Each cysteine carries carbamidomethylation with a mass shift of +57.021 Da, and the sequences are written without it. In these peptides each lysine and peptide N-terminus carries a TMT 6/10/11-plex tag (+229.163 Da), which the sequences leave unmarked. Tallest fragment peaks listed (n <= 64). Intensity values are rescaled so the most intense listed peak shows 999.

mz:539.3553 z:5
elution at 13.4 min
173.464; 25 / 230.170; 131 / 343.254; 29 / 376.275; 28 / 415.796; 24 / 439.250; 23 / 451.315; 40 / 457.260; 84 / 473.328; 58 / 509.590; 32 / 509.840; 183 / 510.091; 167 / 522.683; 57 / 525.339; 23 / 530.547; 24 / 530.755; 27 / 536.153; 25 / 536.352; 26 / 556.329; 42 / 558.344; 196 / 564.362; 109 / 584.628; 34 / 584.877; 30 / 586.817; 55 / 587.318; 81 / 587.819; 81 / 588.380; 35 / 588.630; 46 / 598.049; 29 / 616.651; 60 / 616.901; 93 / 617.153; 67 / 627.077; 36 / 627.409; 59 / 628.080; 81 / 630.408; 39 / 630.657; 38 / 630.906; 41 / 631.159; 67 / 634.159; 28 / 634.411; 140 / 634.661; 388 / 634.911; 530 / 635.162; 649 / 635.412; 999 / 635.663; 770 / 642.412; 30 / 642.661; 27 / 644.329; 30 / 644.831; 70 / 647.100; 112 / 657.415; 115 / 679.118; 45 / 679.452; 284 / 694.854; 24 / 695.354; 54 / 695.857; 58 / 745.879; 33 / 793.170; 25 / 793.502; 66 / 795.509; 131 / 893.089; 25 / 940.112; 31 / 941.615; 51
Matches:
#1 LTNVPPKKPEAPKK 90%
Theoretical neutral mass: 2691.7389 Da; Share of listed intensity explained: 16%; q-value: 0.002; Species: Chaetomium thermophilum; Neutral mass: 2691.740 Da; Residues whose order the peaks leave open: T2-N3, P6-K8, P9-E10, P12-K13
Fragment ions:
173.464; 25 "none" / 230.170; 131 "tag ion" / 343.254; 29 "b1" / 376.275; 28 "y1" / 415.796; 24 "y3++" / 439.250; 23 "none" / 451.315; 40 "y4++" / 457.260; 84 "none" / 473.328; 58 "none" / 509.590; 32 "none" / 509.840; 183 "none" / 510.091; 167 "none" / 522.683; 57 "b8+++" / 525.339; 23 "none" / 530.547; 24 "none" / 530.755; 27 "none" / 536.153; 25 "none" / 536.352; 26 "none" / 556.329; 42 "none" / 558.344; 196 "b3" / 564.362; 109 "y6++" / 584.628; 34 "none" / 584.877; 30 "none" / 586.817; 55 "none" / 587.318; 81 "none" / 587.819; 81 "none" / 588.380; 35 "none" / 588.630; 46 "none" / 598.049; 29 "b10+++" / 616.651; 60 "none" / 616.901; 93 "none" / 617.153; 67 "none" / 627.077; 36 "none" / 627.409; 59 "none" / 628.080; 81 "none" / 630.408; 39 "none" / 630.657; 38 "none" / 630.906; 41 "none" / 631.159; 67 "none" / 634.159; 28 "none" / 634.411; 140 "none" / 634.661; 388 "none" / 634.911; 530 "none" / 635.162; 649 "none" / 635.412; 999 "none" / 635.663; 770 "none" / 642.412; 30 "none" / 642.661; 27 "none" / 644.329; 30 "none" / 644.831; 70 "none" / 647.100; 112 "y9+++" / 657.415; 115 "b4" / 679.118; 45 "none" / 679.452; 284 "y10+++" / 694.854; 24 "none" / 695.354; 54 "none" / 695.857; 58 "none" / 745.879; 33 "none" / 793.170; 25 "none" / 793.502; 66 "none" / 795.509; 131 "none" / 893.089; 25 "none" / 940.112; 31 "none" / 941.615; 51 "none"

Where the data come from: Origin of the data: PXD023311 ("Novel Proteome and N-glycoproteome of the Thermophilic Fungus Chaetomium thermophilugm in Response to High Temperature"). The biological source of the sample is Thermochaetoides thermophila. Conditions of this sample: strain: CGMCC 3.17990; material: mycelium; medium: CCM medium; time: 3 days growth; temperature: 30, 50 and 55 °C mixed in one TMT set; fraction: 13. Cleavage enzyme: trypsin. Spectra from Q Exactive Plus, fragmentation method HCD.